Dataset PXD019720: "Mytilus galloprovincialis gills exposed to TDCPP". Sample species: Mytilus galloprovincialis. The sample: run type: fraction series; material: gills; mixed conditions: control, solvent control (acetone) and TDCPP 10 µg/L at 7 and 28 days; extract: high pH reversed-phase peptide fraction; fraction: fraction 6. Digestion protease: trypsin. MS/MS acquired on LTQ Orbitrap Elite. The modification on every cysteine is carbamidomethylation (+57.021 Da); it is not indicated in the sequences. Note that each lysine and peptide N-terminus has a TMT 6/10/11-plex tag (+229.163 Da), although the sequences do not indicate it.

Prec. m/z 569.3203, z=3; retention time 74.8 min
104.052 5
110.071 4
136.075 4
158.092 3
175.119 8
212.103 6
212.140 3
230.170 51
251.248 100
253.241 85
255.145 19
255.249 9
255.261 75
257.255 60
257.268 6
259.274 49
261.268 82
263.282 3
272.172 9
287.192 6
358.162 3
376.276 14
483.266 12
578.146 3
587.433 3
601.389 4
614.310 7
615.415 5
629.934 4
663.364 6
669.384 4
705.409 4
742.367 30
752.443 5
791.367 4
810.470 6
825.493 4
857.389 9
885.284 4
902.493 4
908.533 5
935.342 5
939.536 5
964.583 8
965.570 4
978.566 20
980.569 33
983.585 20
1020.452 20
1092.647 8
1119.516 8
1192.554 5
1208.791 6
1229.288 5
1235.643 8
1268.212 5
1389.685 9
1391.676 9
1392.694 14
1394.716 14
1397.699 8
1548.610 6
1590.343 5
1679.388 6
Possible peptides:
  KVYDQMPNPR	0.99
Theoretical neutral mass: 1704.9387 Da
Error: +0.2 ppm
Explained intensity: 21%
Backbone bonds with an ion: 8 of 9
Organism: Mytilus galloprovincialis
Observed mass: 1704.939 Da
Order taken from the database: P7-N8
Marked peaks:
104.052 5 imm. M
110.071 4 n/a
136.075 4 imm. Y
158.092 3 y(1)-NH3
175.119 8 y(1)
212.103 6 n/a
212.140 3 n/a
230.170 51 cleaved tag
251.248 100 n/a
253.241 85 n/a
255.145 19 y(2)-NH3
255.249 9 n/a
255.261 75 n/a
257.255 60 n/a
257.268 6 n/a
259.274 49 n/a
261.268 82 n/a
263.282 3 n/a
272.172 9 y(2)
287.192 6 n/a
358.162 3 n/a
376.276 14 n/a
483.266 12 y(4)
578.146 3 n/a
587.433 3 b(1)
601.389 4 n/a
614.310 7 y(5)
615.415 5 n/a
629.934 4 n/a
663.364 6 n/a
669.384 4 n/a
705.409 4 n/a
742.367 30 y(6)
752.443 5 n/a
791.367 4 n/a
810.470 6 n/a
825.493 4 n/a
857.389 9 y(7)
885.284 4 n/a
902.493 4 n/a
908.533 5 n/a
935.342 5 n/a
939.536 5 n/a
964.583 8 b(4)
965.570 4 n/a
978.566 20 n/a
980.569 33 n/a
983.585 20 n/a
1020.452 20 y(8)
1092.647 8 b(5)
1119.516 8 y(9)
1192.554 5 n/a
1208.791 6 n/a
1229.288 5 n/a
1235.643 8 n/a
1268.212 5 n/a
1389.685 9 n/a
1391.676 9 n/a
1392.694 14 n/a
1394.716 14 n/a
1397.699 8 n/a
1548.610 6 n/a
1590.343 5 n/a
1679.388 6 n/a